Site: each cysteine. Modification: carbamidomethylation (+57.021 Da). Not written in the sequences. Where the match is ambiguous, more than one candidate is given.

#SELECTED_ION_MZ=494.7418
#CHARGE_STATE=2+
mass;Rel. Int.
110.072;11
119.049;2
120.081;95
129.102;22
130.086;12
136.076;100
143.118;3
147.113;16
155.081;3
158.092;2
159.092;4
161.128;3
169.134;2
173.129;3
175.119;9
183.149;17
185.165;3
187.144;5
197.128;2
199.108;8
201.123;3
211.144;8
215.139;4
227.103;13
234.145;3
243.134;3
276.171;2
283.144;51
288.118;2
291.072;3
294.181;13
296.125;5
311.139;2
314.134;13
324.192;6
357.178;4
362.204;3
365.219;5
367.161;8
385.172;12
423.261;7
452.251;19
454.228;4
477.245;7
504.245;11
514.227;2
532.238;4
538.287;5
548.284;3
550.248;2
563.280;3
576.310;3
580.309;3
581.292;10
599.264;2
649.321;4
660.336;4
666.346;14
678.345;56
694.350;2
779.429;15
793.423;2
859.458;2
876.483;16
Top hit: FYPESAFK
How sure: very high
Modified residues: none
Formula: C49H65N9O13
Matched intensity: 68%
Precursor neutral mass: 987.469 Da
Marked peaks: 120.08 [imm F], 129.10 [y1-H2O], 130.09 [y1-NH3], 136.08 [imm Y], 147.11 [y1], 199.11 [internal PE-CO], 227.10 [internal PE], 276.17 [y2-H2O], 283.14 [a2], 288.12 [internal ESA], 294.18 [y2], 296.13 [internal PES-H2O], 311.14 [b2], 314.13 [internal PES], 365.22 [y3], 385.17 [internal PESA], 452.25 [y4], 532.24 [internal PESAF], 563.28 [y5-H2O], 581.29 [y5], 660.34 [y6-H2O], 678.35 [y6]

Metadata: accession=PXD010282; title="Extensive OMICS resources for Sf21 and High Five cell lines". The study covers Spodoptera frugiperda and Trichoplusia ni. Conditions of this sample: strain: Sf21; material: cells; extract: tryptic peptides, high pH reversed-phase prefractionated; method: MaxQuant Andromeda peak list, HCD FTMS. Digestion: trypsin. The peak lists were processed by MaxQuant, which moves fragments of known charge to their 1+ m/z.